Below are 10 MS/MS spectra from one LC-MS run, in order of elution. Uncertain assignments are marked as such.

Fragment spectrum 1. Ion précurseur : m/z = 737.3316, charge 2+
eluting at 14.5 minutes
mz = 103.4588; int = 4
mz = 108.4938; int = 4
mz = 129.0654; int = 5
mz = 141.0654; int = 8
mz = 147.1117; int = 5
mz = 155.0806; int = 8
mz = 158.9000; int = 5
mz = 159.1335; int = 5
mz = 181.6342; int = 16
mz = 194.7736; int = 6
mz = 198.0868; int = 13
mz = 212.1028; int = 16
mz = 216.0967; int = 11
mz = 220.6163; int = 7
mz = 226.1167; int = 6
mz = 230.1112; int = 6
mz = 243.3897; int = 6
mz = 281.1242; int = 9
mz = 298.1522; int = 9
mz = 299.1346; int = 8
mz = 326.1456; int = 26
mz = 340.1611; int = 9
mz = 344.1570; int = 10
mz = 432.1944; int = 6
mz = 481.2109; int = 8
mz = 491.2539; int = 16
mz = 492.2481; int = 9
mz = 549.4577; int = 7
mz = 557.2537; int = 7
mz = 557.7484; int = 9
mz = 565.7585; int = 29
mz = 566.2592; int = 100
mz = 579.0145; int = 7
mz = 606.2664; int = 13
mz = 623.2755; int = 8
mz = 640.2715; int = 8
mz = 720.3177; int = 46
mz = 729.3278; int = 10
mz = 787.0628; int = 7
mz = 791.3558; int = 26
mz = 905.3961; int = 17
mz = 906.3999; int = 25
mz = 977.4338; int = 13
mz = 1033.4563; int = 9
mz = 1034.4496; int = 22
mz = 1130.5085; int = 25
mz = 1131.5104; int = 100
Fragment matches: no ion series assigned
Call: unknown

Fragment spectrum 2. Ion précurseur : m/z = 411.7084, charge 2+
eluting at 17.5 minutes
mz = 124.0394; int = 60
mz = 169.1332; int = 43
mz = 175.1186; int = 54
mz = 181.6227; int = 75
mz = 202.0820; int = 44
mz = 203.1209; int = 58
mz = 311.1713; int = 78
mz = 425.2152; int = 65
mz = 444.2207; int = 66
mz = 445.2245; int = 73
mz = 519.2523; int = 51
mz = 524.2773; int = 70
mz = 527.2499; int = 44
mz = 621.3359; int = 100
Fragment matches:
m/z 175.1186: y1
m/z 425.2152: y3
m/z 524.2773: y4
m/z 621.3359: y5
m/z 311.1713: y5^2
m/z 202.0820: b2
Call: SNPVYSR
Estimated confidence: leaning, 80%

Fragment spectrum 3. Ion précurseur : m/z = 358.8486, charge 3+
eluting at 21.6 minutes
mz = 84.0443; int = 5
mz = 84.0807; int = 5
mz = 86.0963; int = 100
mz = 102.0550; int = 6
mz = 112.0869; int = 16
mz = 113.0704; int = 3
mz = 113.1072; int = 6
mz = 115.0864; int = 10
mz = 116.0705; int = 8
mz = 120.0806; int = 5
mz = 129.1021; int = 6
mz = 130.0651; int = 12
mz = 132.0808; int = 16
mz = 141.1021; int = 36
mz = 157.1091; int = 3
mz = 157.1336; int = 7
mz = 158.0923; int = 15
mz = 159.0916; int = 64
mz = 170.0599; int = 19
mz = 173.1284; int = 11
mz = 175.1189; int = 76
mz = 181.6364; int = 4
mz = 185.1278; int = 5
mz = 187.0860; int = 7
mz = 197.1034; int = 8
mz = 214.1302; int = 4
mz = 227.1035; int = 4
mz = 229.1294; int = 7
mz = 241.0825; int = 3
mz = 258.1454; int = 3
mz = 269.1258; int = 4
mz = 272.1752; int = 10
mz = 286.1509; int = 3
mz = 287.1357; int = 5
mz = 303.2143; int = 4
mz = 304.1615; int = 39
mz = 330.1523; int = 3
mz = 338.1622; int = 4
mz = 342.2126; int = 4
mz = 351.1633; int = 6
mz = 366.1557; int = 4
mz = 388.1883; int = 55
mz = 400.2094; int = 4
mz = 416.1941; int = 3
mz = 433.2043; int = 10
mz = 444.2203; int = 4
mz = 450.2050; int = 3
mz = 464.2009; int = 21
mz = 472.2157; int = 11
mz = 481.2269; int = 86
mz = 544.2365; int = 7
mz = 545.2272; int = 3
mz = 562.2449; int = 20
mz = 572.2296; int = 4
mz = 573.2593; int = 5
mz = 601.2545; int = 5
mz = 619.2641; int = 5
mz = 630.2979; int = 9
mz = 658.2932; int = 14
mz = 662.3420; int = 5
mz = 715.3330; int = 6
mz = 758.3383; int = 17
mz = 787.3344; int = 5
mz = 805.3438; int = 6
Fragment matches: no ion series assigned
Call: no reliable match

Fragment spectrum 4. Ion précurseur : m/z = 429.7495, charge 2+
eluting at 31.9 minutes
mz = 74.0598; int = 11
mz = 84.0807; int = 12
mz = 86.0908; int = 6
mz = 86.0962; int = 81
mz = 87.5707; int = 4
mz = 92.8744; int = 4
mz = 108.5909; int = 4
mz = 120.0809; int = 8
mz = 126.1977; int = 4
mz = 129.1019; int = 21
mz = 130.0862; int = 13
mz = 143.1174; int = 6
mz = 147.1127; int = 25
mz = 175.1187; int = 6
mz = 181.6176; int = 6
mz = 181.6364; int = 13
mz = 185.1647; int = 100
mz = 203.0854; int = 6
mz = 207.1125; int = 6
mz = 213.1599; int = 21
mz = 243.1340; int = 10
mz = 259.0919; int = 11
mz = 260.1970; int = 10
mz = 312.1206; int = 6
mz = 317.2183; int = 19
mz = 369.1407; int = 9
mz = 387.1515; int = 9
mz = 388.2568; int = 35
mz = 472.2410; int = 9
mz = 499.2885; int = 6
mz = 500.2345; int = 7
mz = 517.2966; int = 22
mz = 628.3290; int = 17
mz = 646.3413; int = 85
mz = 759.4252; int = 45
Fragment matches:
m/z 147.1127: y1
m/z 260.1970: y2
m/z 317.2183: y3
m/z 388.2568: y4
m/z 517.2966: y5
m/z 646.3413: y6
m/z 759.4252: y7
m/z 213.1599: b2
m/z 129.1019: y1-H2O
m/z 130.0862: y1-NH3
m/z 499.2885: y5-H2O
m/z 628.3290: y6-H2O
m/z 185.1647: a2
m/z 243.1340: internal-LE
m/z 259.0919: internal-EE
m/z 387.1515: internal-EEAG
m/z 84.0807: Imm-K-NH3
m/z 86.0962: Imm-L/I
Call: VLEEAGLK
Estimated confidence: confident, 99%
Formula: C38H67N9O13; Precursor mass error: -1.6 ppm; Order not shown by the fragments: none

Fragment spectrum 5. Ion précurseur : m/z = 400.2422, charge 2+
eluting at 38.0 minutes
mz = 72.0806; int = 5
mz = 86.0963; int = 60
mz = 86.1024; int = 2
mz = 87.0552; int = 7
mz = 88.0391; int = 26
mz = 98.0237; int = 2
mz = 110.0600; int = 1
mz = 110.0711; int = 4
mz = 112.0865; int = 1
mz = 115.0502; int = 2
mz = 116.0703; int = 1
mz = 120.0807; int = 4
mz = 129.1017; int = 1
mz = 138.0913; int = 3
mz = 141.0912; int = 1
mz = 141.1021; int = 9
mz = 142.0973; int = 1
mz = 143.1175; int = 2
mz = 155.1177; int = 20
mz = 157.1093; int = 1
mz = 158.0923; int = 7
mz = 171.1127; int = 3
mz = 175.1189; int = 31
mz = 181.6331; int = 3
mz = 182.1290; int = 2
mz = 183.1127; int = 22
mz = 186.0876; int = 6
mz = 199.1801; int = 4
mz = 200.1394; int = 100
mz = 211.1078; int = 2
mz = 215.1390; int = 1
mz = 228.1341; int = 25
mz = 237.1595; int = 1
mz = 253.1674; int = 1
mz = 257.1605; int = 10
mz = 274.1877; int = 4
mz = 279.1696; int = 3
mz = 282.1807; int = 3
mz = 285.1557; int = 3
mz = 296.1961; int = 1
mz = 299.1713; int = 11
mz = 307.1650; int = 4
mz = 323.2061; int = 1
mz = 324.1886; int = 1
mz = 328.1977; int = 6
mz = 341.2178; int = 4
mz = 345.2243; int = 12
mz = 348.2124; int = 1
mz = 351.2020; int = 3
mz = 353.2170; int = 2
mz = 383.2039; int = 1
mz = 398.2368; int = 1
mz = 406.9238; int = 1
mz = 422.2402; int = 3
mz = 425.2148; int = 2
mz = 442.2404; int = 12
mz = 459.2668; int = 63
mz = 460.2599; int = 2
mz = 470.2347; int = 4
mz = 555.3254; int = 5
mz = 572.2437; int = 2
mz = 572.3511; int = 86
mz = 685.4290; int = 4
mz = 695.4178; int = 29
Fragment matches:
m/z 175.1189: y1
m/z 274.1877: y2
m/z 345.2243: y3
m/z 459.2668: y4
m/z 572.3511: y5
m/z 685.4290: y6
m/z 228.1341: b2
m/z 341.2178: b3
m/z 157.1093: y1-H2O
m/z 158.0923: y1-NH3
m/z 257.1605: y2-NH3
m/z 328.1977: y3-NH3
m/z 442.2404: y4-NH3
m/z 555.3254: y5-NH3
m/z 211.1078: b2-NH3
m/z 323.2061: b3-H2O
m/z 324.1886: b3-NH3
m/z 87.0552: a1
m/z 200.1394: a2
m/z 143.1175: internal-AV-CO
m/z 171.1127: internal-AV
m/z 186.0876: internal-NA
m/z 285.1557: internal-NAV
m/z 299.1713: internal-INA
m/z 398.2368: internal-INAV
m/z 72.0806: Imm-V
m/z 86.0963: Imm-L/I
m/z 112.0865: Imm-R-NH3
Call: NLINAVR
Estimated confidence: fairly confident, 95%
Formula: C34H62N12O10; Precursor mass error: -1.7 ppm; Order not shown by the fragments: none

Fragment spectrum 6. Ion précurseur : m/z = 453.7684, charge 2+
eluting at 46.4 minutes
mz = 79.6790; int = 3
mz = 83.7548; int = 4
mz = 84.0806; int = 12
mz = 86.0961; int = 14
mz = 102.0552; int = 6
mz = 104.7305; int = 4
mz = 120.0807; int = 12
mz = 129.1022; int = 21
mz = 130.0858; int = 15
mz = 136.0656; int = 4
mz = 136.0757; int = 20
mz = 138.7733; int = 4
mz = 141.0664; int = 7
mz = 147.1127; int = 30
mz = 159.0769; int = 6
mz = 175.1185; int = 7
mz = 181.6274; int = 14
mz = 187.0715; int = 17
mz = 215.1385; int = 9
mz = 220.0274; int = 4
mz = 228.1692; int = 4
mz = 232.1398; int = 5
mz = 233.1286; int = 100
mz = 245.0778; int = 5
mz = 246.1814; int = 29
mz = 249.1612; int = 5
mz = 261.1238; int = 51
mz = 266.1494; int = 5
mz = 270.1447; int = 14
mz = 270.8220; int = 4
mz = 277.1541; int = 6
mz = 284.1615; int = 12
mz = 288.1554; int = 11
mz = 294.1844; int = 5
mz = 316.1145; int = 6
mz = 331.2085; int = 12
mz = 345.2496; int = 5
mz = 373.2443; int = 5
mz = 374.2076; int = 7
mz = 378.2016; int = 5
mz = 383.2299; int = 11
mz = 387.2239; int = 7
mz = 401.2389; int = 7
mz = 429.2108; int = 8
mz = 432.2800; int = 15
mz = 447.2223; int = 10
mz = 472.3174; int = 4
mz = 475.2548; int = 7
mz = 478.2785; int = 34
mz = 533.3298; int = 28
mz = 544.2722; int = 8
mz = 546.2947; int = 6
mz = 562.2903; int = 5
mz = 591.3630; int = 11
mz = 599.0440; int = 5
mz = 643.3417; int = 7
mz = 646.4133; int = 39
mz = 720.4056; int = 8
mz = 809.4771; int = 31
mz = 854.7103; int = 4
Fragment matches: no ion series assigned
Call: no reliable match

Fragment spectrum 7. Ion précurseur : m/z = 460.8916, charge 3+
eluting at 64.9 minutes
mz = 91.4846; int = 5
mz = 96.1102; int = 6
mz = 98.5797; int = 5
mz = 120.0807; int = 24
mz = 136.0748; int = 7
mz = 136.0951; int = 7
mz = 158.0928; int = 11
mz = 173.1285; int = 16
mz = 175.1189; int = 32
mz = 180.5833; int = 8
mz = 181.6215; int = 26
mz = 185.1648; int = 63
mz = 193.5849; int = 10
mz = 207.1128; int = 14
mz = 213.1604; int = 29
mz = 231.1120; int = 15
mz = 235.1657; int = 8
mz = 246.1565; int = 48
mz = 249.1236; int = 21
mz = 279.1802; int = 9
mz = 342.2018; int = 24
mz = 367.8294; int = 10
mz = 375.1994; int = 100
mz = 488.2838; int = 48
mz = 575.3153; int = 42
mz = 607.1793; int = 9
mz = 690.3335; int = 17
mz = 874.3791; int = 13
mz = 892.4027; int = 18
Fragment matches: no ion series assigned
Call: no reliable match

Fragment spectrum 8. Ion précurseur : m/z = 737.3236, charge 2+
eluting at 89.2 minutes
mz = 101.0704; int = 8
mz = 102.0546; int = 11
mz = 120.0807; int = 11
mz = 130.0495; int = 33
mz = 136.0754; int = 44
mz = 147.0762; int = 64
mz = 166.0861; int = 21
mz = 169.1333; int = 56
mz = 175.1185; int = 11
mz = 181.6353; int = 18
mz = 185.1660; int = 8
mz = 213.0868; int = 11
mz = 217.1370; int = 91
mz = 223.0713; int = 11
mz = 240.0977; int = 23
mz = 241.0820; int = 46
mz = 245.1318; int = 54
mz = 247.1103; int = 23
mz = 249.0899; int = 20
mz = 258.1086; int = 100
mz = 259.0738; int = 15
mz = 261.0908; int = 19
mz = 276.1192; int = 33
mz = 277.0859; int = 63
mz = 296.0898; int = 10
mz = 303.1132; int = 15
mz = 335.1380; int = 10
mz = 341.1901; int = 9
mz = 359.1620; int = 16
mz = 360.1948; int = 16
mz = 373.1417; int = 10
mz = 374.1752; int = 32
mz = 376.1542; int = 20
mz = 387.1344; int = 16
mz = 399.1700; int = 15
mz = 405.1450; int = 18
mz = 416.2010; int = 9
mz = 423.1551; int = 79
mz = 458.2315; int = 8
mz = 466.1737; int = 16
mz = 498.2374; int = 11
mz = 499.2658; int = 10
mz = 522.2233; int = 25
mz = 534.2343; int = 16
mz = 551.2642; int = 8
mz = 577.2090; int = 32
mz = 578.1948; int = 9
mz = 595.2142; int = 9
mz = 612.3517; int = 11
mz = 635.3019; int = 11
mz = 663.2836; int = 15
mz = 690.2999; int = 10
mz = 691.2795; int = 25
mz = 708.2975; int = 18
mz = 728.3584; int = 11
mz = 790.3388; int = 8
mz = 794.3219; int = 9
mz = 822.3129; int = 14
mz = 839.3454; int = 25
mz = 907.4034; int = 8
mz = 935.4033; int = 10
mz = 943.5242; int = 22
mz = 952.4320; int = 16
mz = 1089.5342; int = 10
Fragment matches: no ion series assigned
Call: no reliable match

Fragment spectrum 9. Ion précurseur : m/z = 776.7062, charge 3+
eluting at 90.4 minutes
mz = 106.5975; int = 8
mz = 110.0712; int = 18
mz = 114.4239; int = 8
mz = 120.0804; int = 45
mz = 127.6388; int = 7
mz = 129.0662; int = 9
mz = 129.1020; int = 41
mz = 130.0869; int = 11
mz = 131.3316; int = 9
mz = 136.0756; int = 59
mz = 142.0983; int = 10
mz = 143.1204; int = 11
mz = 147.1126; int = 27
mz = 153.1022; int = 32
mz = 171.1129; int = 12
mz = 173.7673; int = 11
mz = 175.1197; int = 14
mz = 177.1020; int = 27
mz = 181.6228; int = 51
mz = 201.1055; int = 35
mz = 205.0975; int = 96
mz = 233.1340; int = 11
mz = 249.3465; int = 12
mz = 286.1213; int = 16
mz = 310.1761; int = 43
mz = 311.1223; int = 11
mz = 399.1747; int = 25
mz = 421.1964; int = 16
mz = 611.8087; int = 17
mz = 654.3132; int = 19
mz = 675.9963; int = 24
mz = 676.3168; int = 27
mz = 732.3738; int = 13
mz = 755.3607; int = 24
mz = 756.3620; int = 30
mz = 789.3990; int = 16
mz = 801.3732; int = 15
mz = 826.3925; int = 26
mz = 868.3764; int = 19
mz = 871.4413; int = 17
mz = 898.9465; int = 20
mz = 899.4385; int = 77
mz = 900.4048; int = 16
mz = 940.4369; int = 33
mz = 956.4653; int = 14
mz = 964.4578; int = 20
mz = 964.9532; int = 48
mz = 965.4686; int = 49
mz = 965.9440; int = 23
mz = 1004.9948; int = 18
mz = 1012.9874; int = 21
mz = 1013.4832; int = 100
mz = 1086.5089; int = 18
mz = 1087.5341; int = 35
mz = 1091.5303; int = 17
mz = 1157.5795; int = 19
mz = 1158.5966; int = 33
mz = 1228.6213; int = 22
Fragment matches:
m/z 147.1126: y1
m/z 310.1761: y2
m/z 654.3132: y5
m/z 755.3607: y6
m/z 826.3925: y7
m/z 1157.5795: y10
m/z 1228.6213: y11
m/z 898.9465: y17^2
m/z 964.4578: y18^2
m/z 1012.9874: y19^2
m/z 205.0975: b2
m/z 129.1020: y1-H2O
m/z 130.0869: y1-NH3
m/z 177.1020: a2
m/z 286.1213: internal-PMG
m/z 110.0712: Imm-H
m/z 120.0804: Imm-F
m/z 136.0756: Imm-Y
Call: FGVPMGYGGPHAAFLATSQEYK
Estimated confidence: confident, 99%
Formula: C108H154N26O30S; Precursor mass error: -3.3 ppm; Order not shown by the fragments: F1-G2, G6-H11, A13-L15, S18-E20

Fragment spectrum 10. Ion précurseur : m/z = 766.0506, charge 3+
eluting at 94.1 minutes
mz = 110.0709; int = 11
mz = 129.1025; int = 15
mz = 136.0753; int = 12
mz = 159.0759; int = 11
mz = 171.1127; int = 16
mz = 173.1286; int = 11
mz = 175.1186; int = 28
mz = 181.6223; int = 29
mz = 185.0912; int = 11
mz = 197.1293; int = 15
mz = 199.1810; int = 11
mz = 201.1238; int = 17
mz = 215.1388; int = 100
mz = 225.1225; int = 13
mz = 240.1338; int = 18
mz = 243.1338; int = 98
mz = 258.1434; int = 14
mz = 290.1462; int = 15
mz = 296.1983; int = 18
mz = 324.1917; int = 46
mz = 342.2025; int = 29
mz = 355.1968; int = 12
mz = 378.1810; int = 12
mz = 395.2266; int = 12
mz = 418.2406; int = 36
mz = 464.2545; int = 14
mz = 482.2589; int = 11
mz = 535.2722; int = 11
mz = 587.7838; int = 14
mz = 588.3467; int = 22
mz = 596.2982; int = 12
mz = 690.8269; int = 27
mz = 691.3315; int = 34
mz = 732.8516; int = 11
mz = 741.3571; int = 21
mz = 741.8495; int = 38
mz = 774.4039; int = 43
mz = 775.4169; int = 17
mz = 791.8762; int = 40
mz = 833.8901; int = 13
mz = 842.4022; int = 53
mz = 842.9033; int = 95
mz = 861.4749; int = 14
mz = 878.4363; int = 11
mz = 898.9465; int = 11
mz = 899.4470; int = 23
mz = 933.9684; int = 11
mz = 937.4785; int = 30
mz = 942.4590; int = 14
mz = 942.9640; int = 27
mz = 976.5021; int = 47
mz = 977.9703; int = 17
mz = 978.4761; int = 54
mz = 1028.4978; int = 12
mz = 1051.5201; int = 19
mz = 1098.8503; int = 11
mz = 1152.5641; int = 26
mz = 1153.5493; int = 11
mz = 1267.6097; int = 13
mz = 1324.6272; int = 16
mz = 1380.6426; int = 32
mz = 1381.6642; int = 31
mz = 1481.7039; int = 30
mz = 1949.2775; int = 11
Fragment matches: no ion series assigned
Call: not identified

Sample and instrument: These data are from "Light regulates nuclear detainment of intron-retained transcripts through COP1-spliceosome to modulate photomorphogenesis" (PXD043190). Biological source: Arabidopsis thaliana. Sample details: genotype: DCS3 overexpression (HA tag); treatment: immunoprecipitation bait DCS3 (HA tag). The sample was digested using trypsin. Precursors were fragmented using HCD; instrument: Orbitrap Fusion.